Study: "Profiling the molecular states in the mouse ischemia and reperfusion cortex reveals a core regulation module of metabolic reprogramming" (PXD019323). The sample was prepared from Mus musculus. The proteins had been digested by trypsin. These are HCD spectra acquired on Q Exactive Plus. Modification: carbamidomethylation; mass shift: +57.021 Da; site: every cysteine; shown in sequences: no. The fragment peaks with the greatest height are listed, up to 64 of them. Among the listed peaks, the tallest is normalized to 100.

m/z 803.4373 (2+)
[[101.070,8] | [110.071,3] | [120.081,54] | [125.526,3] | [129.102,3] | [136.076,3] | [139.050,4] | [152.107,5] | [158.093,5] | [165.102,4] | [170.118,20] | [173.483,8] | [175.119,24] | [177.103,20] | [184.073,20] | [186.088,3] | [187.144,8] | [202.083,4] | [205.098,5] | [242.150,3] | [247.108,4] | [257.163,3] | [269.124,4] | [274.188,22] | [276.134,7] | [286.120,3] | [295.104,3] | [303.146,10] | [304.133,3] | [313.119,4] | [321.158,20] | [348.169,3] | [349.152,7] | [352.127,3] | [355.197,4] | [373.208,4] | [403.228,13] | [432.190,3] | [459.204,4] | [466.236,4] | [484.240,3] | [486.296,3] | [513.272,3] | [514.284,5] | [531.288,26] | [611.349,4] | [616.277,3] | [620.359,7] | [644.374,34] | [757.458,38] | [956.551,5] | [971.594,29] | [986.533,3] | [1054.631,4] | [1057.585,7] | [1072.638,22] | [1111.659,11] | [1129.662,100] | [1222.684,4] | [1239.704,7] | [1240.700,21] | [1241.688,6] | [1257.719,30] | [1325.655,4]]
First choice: GSGFQGTK[+86.0368]LLQEVR
How sure: good
Could also be: none close
PTMs: hydroxyisobutyrylation on K8; Elemental formula: C70H116N20O23; Calculated monoisotopic mass: 1604.8522 Da; Intensity explained: 79%; Source protein: A-type potassium channel modulatory protein DPP6 (Dpp6, Q9Z218); Protein positions: 603-616; Protein's organism: Mus musculus; Neutral mass: 1604.860 Da
Peak labels:
[[101.070,8] <immonium Q> | [110.071,3] <n/a> | [120.081,54] <immonium F> | [125.526,3] <n/a> | [129.102,3] <n/a> | [136.076,3] <n/a> | [139.050,4] <n/a> | [152.107,5] <n/a> | [158.093,5] <y1-NH3> | [165.102,4] <n/a> | [170.118,20] <n/a> | [173.483,8] <n/a> | [175.119,24] <y1> | [177.103,20] <GF-CO internal> | [184.073,20] <b3-H2O> | [186.088,3] <QG internal> | [187.144,8] <n/a> | [202.083,4] <b3> | [205.098,5] <GF internal> | [242.150,3] <LQ internal> | [247.108,4] <n/a> | [257.163,3] <y2-NH3> | [269.124,4] <n/a> | [274.188,22] <y2> | [276.134,7] <FQ internal> | [286.120,3] <n/a> | [295.104,3] <n/a> | [303.146,10] <n/a> | [304.133,3] <n/a> | [313.119,4] <n/a> | [321.158,20] <a4> | [348.169,3] <n/a> | [349.152,7] <b4> | [352.127,3] <n/a> | [355.197,4] <GTK[+86.0368]-H2O internal> | [373.208,4] <GTK[+86.0368] internal> | [403.228,13] <y3> | [432.190,3] <n/a> | [459.204,4] <b5-H2O> | [466.236,4] <n/a> | [484.240,3] <n/a> | [486.296,3] <y7++> | [513.272,3] <n/a> | [514.284,5] <n/a> | [531.288,26] <y4> | [611.349,4] <n/a> | [616.277,3] <n/a> | [620.359,7] <y10-H2O++> | [644.374,34] <y5> | [757.458,38] <y6> | [956.551,5] <n/a> | [971.594,29] <y7> | [986.533,3] <n/a> | [1054.631,4] <y8-H2O> | [1057.585,7] <n/a> | [1072.638,22] <y8> | [1111.659,11] <y9-H2O> | [1129.662,100] <y9> | [1222.684,4] <n/a> | [1239.704,7] <y10-H2O> | [1240.700,21] <y10-NH3> | [1241.688,6] <n/a> | [1257.719,30] <y10> | [1325.655,4] <n/a>]